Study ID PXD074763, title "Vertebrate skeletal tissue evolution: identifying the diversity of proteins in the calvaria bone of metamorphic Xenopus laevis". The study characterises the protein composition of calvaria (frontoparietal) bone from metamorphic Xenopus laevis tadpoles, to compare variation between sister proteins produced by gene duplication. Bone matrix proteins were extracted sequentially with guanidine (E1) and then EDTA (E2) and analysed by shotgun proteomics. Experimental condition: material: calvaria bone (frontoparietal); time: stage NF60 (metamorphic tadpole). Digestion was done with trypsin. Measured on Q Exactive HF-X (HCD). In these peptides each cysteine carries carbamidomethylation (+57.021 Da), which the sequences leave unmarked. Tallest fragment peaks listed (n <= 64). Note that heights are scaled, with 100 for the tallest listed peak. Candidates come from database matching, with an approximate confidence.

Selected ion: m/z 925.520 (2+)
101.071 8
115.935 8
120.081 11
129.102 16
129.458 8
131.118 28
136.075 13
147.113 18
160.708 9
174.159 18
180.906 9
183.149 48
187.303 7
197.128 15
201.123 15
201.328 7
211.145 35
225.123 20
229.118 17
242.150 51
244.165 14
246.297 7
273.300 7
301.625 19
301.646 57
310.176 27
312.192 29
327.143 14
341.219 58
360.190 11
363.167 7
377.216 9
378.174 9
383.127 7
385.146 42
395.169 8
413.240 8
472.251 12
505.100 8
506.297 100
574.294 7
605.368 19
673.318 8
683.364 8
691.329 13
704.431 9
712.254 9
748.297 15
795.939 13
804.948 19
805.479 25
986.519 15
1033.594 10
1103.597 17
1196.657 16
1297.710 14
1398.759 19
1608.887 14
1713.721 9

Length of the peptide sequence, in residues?
16 amino acid residues.

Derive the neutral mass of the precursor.
In daltons, 1849.025, from (m/z − 1.00728) × 2.

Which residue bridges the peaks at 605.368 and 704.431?
The match is valine (V): gap 99.063, residue mass 99.068.

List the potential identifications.
LQPLTTYDITVVPVYK 99%

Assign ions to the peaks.
101.071 [immonium Q], 129.102 [y1-H2O], 136.075 [immonium Y], 147.113 [y1], 225.123 [b2-NH3], 242.150 [b2], 310.176 [y2], 312.192 [PLT internal], 360.190 [PVY internal], 413.240 [PLTT internal], 506.297 [y4], 605.368 [y5], 691.329 [PLTTYD internal], 704.431 [y6], 795.939 [y14-H2O(2+)], 804.948 [y14(2+)], 805.479 [y7], 1033.594 [y9], 1196.657 [y10], 1297.710 [y11], 1398.759 [y12], 1608.887 [y14]

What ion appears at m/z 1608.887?
The peak at m/z 1608.887 belongs to y14, i.e. the last 14 residues (PLTTYDITVVPVYK), charge 1+.